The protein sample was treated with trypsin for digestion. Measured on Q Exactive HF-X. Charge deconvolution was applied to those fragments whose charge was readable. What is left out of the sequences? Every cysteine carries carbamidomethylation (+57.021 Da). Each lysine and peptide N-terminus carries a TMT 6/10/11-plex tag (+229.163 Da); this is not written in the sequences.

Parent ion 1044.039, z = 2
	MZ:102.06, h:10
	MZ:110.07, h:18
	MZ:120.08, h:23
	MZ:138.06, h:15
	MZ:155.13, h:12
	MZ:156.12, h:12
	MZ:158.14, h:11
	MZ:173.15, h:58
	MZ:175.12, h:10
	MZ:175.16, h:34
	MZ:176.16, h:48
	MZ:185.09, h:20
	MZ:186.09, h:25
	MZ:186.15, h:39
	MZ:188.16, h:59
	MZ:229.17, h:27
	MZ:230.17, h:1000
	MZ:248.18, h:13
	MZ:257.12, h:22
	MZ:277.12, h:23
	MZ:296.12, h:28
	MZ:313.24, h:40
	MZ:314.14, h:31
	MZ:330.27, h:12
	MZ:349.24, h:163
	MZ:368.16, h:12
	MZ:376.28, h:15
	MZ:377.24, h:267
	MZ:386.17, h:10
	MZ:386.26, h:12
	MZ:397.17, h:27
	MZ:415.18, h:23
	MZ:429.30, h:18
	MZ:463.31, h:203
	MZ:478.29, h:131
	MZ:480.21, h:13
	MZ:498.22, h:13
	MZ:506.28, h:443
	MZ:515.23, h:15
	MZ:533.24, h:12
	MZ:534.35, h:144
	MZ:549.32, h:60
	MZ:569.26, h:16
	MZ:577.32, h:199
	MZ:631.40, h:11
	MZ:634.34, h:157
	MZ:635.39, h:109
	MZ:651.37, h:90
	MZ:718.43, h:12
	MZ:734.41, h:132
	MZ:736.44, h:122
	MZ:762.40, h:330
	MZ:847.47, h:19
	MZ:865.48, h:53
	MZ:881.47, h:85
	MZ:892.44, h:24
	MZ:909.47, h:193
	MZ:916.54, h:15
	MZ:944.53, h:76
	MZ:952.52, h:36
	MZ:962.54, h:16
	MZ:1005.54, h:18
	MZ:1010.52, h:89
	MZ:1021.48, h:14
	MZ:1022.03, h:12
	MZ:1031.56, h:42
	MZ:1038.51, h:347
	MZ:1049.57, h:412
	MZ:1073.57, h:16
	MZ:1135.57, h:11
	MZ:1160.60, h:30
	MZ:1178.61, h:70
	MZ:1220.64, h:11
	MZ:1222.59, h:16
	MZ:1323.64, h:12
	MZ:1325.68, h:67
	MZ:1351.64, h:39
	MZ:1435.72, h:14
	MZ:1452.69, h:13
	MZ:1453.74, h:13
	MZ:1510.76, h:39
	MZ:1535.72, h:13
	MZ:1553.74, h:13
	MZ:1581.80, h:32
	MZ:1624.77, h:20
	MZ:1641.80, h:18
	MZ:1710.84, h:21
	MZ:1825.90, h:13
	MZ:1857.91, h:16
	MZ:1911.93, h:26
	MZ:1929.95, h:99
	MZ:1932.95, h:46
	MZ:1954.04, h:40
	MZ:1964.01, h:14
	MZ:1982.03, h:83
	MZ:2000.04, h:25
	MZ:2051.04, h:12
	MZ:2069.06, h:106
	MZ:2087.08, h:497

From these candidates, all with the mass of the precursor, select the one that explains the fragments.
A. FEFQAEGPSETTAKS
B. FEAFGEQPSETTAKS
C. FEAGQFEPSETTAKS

Option C. Matched b and y ions: 19 for A, 21 for B and 27 for C.

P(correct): 0.99
What each peak is:
* 463.31 = y2
* 534.35 = y3
* 635.39 = y4
* 736.44 = y5
* 865.48 = y6
* 952.52 = y7
* 1049.57 = y8
* 1178.61 = y9
* 1325.68 = y10
* 1453.74 = y11
* 1510.76 = y12
* 1581.80 = y13
* 1710.84 = y14
* 377.24 = b1
* 506.28 = b2
* 577.32 = b3
* 634.34 = b4
* 762.40 = b5
* 909.47 = b6
* 1038.51 = b7
* 1135.57 = b8
* 1222.59 = b9
* 1351.64 = b10
* 1452.69 = b11
* 1553.74 = b12
* 1624.77 = b13
* 1982.03 = b14
* 718.43 = y5-H2O
* 847.47 = y6-H2O
* 1031.56 = y8-H2O
* 1160.60 = y9-H2O
* 892.44 = b6-NH3
* 1021.48 = b7-NH3
* 1535.72 = b12-H2O
* 1964.01 = b14-H2O
* 349.24 = a1
* 478.29 = a2
* 549.32 = a3
* 734.41 = a5
* 881.47 = a6
* 1010.52 = a7
* 1323.64 = a10
* 1954.04 = a14
* 2087.08 = precursor
* 185.09 = internal PS
* 186.09 = internal GQ
* 257.12 = internal AGQ
* 277.12 = internal FE
* 296.12 = internal EPS-H2O
* 314.14 = internal EPS
* 386.17 = internal EAGQ
* 415.18 = internal PSET
* 429.30 = internal AK
* 631.40 = internal TTAK
* 102.06 = imm. E
* 120.08 = imm. F
* 230.17 = cleaved tag